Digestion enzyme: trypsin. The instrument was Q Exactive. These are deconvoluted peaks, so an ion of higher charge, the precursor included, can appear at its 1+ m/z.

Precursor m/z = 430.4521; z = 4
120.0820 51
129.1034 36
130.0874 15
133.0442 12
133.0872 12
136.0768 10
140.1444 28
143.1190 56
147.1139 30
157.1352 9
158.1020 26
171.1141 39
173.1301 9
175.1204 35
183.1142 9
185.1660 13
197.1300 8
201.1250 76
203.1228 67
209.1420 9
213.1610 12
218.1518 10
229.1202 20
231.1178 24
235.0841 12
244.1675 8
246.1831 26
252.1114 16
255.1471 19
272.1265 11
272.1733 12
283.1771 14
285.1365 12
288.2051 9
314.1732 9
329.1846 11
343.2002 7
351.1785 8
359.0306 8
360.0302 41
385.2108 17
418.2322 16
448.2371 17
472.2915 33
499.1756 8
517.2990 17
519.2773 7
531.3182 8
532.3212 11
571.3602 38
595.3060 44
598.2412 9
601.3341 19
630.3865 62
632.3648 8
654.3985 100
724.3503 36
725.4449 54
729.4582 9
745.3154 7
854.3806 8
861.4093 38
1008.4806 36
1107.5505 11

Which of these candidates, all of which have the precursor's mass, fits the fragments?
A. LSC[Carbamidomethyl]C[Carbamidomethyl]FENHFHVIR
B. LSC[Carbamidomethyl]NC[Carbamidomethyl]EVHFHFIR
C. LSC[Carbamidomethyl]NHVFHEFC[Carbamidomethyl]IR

Choice C, LSC[Carbamidomethyl]NHVFHEFC[Carbamidomethyl]IR. Looking at matched b and y ions, we get 4 for A, 3 for B and 9 for C.

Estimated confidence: near certain
Peak labels: immonium F at 120.0820, immonium C(cam) at 133.0442, a2 at 173.1301, y1 at 175.1204, b2-H2O at 183.1142, b2 at 201.1250, y2 at 288.2051, internal NHV at 351.1785, y3 at 448.2371, internal SC[Carbamidomethyl]NH at 499.1756, y4 at 595.3060, y5 at 724.3503, y6 at 861.4093, y7 at 1008.4806, y8 at 1107.5505